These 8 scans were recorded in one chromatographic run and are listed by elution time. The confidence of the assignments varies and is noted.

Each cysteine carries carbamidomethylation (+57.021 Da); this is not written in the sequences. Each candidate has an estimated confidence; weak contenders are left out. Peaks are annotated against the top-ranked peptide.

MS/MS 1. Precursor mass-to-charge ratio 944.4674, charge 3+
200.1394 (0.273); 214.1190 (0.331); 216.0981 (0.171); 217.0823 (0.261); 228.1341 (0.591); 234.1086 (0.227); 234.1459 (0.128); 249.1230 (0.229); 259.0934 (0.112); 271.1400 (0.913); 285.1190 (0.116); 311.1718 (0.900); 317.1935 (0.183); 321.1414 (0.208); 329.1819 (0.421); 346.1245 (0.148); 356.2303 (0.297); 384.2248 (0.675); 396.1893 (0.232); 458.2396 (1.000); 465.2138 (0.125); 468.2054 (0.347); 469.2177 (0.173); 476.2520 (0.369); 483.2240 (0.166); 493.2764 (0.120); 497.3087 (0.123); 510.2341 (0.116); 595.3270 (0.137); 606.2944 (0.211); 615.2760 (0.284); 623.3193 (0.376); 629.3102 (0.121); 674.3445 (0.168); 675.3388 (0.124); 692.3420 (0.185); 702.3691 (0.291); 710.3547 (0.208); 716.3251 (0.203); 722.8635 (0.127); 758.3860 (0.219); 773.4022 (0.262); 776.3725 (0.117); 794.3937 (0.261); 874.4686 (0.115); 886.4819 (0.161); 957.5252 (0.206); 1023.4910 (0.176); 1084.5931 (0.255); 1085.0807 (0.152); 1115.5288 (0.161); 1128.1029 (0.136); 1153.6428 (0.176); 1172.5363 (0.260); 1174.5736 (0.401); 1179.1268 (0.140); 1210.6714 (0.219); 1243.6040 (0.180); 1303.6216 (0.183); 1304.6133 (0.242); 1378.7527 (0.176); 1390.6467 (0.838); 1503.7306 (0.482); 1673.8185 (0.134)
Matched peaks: 234.1459 (y2 +SK), 702.3691 (y6), 773.4022 (y7 +A), 886.4819 (y8 +I), 957.5252 (y9 +A), 1153.6428 (y11 +PV), 1210.6714 (y12 +G), 1378.7527 (y14 +PA), 1084.5931 (y21(2+)), 1128.1029 (y22(2+) +S), 217.0823 (b2 +SE), 346.1245 (b3 +E)
Proposed peptide: SEEETSPLVTHQNPAGPVAIAPELESK via the M+1 peak (0.40); else SEEETSPLVTHQN(+0.98)PAGPVAIAPELESK (0.30); else SEEETSPLVTHQ(+0.98)NPAGPVAIAPELESK (0.15)
Taxon: Mus musculus; Precursor neutral mass: 2830.380 Da (M+1 peak)

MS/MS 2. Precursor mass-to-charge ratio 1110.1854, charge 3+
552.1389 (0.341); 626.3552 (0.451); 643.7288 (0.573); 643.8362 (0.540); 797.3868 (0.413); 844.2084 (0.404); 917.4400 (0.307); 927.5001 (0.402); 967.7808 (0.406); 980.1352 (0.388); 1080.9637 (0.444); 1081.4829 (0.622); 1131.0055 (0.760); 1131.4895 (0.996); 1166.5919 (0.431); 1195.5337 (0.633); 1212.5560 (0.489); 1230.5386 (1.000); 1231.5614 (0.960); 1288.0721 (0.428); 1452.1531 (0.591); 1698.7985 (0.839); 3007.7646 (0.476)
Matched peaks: 797.3868 (y6), 1231.5614 (y10), 1080.9637 (y18(2+)), 1131.4895 (y19(2+) +T), 1195.5337 (y20(2+) +Q)
Proposed peptide: LLEAAEQLAQTGECDPEEIYQ(+0.98)AAHQLEDR (0.40); else LLEAAEQLAQTGECDPEEIYQAAHQLEDR via the M+1 peak (0.10)
Either deamidation, or the instrument picked a heavier isotope.
Precursor neutral mass: 3327.534 Da

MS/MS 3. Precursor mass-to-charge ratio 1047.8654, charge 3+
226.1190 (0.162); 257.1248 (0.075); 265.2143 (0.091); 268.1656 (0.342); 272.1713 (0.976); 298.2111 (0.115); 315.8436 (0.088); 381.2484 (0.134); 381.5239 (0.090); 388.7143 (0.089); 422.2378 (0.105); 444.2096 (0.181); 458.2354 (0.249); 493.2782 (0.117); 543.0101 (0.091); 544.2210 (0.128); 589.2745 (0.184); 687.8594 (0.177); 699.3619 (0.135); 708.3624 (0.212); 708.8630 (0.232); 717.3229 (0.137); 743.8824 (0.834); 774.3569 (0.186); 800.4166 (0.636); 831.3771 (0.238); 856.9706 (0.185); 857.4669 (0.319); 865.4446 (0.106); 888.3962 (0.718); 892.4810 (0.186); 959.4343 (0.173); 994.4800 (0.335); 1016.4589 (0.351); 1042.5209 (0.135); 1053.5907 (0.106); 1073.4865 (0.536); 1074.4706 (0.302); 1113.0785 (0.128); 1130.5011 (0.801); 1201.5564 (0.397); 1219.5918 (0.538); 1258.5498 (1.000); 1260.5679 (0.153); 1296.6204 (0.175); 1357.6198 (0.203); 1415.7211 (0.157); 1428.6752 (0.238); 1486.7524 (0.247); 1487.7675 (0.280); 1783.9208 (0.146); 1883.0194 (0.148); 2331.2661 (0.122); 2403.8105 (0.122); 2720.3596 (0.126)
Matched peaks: 272.1713 (y2 +PR), 458.2354 (y4 +GE), 589.2745 (y5 +M), 717.3229 (y7 +GA), 774.3569 (y8 +G), 831.3771 (y9 +G), 888.3962 (y10 +G), 959.4343 (y11 +A), 1016.4589 (y12 +G), 1073.4865 (y13 +G), 1130.5011 (y14 +G), 1201.5564 (y15 +A), 1258.5498 (y16 +G), 1357.6198 (y17 +V), 1428.6752 (y18 +A), 708.8630 (b14(2+)), 1487.7675 (b15 +A), 857.4669 (b17(2+) +LL), 226.1190 (internal PQ), 268.1656 (internal PGL), 298.2111 (internal ALL), 381.2484 (internal PVAL), 422.2378 (internal PQPV), 493.2782 (internal PQPVA)
Proposed peptide: (+43.01)-ASDKPGPGLEPQPVALLAVGAGGGAGGGGAMGEPR (0.35); else ASDK(+43.01)PGPGLEPQPVALLAVGAGGGAGGGGAMGEPR (0.30)
The fragments leave the site open.
Precursor neutral mass: 3140.574 Da

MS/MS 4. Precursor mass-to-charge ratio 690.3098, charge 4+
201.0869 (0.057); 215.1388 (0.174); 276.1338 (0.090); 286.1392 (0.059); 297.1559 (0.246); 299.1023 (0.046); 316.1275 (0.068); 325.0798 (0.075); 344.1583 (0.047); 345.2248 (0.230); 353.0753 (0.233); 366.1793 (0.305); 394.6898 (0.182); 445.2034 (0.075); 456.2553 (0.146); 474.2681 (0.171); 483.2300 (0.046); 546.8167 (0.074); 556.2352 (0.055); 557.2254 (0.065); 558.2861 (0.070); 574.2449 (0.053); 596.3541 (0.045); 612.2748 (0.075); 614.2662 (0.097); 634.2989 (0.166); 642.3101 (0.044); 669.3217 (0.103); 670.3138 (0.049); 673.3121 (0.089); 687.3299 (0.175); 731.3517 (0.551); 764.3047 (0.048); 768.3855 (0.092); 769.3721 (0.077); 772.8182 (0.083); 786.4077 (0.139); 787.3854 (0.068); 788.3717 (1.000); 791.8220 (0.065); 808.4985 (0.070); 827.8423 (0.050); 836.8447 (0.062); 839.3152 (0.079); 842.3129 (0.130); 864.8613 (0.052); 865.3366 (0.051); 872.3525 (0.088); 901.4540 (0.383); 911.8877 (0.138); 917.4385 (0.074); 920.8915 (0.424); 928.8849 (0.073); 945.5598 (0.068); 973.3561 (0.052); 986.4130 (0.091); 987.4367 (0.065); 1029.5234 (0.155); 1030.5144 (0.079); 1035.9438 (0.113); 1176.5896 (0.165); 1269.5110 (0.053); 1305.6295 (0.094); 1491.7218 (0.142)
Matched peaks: none
Proposed peptide: unidentified
Precursor neutral mass: 2757.210 Da

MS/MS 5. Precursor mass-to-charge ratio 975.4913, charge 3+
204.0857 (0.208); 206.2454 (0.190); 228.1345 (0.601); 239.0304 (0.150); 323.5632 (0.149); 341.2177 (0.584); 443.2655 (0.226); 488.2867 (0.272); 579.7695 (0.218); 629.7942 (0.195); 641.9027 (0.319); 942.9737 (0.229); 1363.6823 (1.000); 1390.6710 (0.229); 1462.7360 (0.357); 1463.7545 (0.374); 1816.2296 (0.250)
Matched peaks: none
Proposed peptide: unknown
Precursor neutral mass: 2923.452 Da

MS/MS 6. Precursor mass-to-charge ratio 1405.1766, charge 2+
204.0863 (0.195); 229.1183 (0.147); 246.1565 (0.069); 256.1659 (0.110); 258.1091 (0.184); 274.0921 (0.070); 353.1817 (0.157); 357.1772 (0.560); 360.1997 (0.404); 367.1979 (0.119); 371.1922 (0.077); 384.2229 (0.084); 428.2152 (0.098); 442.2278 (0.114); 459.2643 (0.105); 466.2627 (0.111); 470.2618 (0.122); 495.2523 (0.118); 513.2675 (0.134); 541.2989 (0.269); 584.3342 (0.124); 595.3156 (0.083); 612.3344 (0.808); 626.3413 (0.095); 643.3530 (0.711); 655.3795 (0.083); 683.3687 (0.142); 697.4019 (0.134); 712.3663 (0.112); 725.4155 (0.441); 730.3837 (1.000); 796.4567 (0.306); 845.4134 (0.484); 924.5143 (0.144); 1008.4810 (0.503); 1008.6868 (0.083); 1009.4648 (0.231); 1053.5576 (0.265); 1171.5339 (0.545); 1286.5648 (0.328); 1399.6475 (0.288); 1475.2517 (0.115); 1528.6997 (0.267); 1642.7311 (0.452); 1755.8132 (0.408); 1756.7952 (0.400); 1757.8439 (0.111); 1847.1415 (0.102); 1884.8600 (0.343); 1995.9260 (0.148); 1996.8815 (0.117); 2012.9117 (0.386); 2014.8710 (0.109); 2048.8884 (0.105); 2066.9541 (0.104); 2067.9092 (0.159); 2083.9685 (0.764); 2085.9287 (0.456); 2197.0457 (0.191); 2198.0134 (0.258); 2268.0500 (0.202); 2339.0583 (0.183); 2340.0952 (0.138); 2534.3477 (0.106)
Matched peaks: 246.1565 (y2 +AR), 360.1997 (y3 +N), 459.2643 (y4 +V), 643.3530 (y6 +PS), 730.3837 (y7 +S), 845.4134 (y8 +D), 1008.4810 (y9 +Y), 1171.5339 (y10 +Y), 1286.5648 (y11 +D), 1399.6475 (y12 +L), 1528.6997 (y13 +E), 1642.7311 (y14 +N), 1755.8132 (y15 +L), 1884.8600 (y16 +E), 2012.9117 (y17 +Q), 2083.9685 (y18 +A), 2197.0457 (y19 +I), 229.1183 (b2 +VE), 357.1772 (b3 +Q), 470.2618 (b4 +I), 541.2989 (b5 +A), 612.3344 (b6 +A), 725.4155 (b7 +I), 796.4567 (b8 +A), 924.5143 (b9 +Q), 1053.5576 (b10 +E), 712.3663 (y7-18), 2066.9541 (y18-17), 595.3156 (b6-17), 256.1659 (internal IAA), 258.1091 (internal EQ), 353.1817 (internal EQI-18), 371.1922 (internal EQI), 384.2229 (internal QIAA), 442.2278 (internal EQIA)
Proposed peptide: VEQIAAIAQELNELDYYDSPSVNAR via the M+1 peak (0.40)
Precursor neutral mass: 2808.339 Da (M+1 peak)

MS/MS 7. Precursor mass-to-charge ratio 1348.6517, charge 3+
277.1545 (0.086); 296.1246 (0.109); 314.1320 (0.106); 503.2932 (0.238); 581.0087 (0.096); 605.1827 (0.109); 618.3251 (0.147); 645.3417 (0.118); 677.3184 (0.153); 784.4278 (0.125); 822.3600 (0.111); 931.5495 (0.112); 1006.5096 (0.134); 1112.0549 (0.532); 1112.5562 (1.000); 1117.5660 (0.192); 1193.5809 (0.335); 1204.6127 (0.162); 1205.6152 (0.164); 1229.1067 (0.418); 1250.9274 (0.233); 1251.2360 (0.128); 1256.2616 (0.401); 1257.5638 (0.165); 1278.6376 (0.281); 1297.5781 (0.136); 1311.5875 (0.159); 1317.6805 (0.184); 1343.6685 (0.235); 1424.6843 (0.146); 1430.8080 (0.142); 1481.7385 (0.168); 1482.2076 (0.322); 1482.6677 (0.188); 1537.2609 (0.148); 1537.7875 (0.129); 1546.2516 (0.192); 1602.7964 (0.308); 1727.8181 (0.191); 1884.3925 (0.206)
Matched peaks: 503.2932 (y4), 618.3251 (y5 +D), 1117.5660 (y10), 1204.6127 (y11 +S), 1317.6805 (y12 +I), 1430.8080 (y13 +L), 784.4278 (y14(2+) +H), 1112.0549 (y20(2+)), 1193.5809 (y21(2+) +Y), 1229.1067 (y22(2+) +A), 1278.6376 (y23(2+) +V), 1424.6843 (y25(2+) +YE), 1482.2076 (y26(2+) +N(+0.98)), 1546.2516 (y27(2+) +Q), 1602.7964 (y28(2+) +L), 1727.8181 (y30(2+) +SY), 1884.3925 (y33(2+) +PSE), 277.1545 (b2 +LY), 677.3184 (b6), 1537.2609 (y27-18(2+)), 822.3600 (b7-18), 296.1246 (internal PSE-18), 314.1320 (internal PSE), 1112.5562 (y20(2+) M+1), 1205.6152 (y11 M+1)
Proposed peptide: LYPSESYLQN(+0.98)YEVAYPDCSPVHLISEASLVDLNTR (0.90); else LYPSESYLQ(+0.98)NYEVAYPDCSPVHLISEASLVDLNTR (0.10)
The fragments leave the site open.
Chemical formula: C180H271N43O61S; Precursor error: +4.6 ppm; Taxon: Mus musculus; Precursor neutral mass: 4042.933 Da

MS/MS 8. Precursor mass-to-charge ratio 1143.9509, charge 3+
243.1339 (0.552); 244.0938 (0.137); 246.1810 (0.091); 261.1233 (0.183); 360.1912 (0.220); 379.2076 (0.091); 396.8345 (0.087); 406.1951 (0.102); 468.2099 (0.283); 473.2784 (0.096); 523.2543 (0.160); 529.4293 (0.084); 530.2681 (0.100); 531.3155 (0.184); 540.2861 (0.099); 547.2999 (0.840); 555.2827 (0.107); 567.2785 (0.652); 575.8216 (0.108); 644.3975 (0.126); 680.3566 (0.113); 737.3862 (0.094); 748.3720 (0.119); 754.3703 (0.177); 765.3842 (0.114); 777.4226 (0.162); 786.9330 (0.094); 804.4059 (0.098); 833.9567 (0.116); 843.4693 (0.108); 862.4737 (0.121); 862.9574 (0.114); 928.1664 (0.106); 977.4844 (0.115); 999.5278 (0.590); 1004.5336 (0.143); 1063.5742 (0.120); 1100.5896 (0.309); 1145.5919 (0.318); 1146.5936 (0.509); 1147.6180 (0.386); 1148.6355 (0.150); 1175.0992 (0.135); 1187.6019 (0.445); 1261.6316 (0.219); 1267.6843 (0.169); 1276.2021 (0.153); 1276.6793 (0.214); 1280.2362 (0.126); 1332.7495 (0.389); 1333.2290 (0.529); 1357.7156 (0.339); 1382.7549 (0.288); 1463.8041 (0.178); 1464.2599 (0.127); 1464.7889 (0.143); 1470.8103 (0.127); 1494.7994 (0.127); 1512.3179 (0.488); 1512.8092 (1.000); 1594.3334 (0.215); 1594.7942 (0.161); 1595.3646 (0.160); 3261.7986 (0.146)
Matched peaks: 246.1810 (y2 +KV), 531.3155 (y5 +GLD), 644.3975 (y6 +L), 999.5278 (y9 +PEE), 1100.5896 (y10 +T), 1187.6019 (y11 +S), 1357.7156 (y13 +GI), 1470.8103 (y14 +L), 1147.6180 (y21(2+)), 1276.6793 (y23(2+) +Q(+0.98)E), 1333.2290 (y24(2+) +I), 1382.7549 (y25(2+) +V), 1464.2599 (y26(2+) +Y), 1512.8092 (y27(2+) +P), 1594.3334 (y28(2+) +Y), 243.1339 (b2 +EI), 406.1951 (b3 +Y), 765.3842 (b6 +PYV), 1004.5336 (y19-17(2+)), 1267.6843 (y23-18(2+)), 737.3862 (a6), 244.0938 (internal NE), 261.1233 (internal YP), 360.1912 (internal PYV), 473.2784 (internal PYVI), 523.2543 (internal YPYV)
Proposed peptide: EIYPYVIQ(+0.98)ELRPTLNELGISTPEELGLDKV (0.80); else EIYPYVIQELRPTLN(+0.98)ELGISTPEELGLDKV (0.15)
The fragments leave the site open.
Taxon: Mus musculus; Precursor neutral mass: 3428.831 Da

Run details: Sample species: Mus musculus. The protein sample was treated with trypsin for digestion. The peptide ions were fragmented by HCD; the mass spectrometer was Q Exactive.